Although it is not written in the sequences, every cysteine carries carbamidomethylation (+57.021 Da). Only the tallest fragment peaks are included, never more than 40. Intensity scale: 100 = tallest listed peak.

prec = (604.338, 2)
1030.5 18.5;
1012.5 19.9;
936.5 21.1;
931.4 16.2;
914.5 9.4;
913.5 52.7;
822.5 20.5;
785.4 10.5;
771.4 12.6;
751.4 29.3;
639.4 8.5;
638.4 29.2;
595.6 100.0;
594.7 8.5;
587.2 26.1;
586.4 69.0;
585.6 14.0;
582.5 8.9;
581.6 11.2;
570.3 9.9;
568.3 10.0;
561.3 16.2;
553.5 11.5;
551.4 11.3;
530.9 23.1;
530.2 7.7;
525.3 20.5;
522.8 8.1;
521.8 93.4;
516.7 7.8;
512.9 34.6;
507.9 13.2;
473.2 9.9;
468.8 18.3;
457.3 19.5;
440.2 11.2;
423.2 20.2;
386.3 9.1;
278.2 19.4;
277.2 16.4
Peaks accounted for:
386.3 → b4
423.2 → y3
440.2 → b5-NH3
457.3 → b5
468.8 → y8²⁺
521.8 → b10²⁺
525.3 → y9²⁺
551.4 → y4
570.3 → b6
595.6 → p-H2O²⁺
638.4 → y5
751.4 → y6
785.4 → b8
822.5 → y7
913.5 → b9
914.5 → b9 iso1
936.5 → y8
Possible peptides: {"TGINAISKKEF": "high"}
PTMs: none | Theoretical neutral mass: 1206.6608 Da | Explained intensity: 55% | Backbone bonds with an ion: 9 of 10 | Order taken from the database: T1-G2

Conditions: Taxon: Homo sapiens. Conditions of this sample: method: Orbitrap Fusion Lumos, chymotrypsin digest, CID. The proteins had been digested by chymotrypsin. Fragmentation was carried out by CID. Fragments were measured at unit resolution, so match them within 0.5 m/z.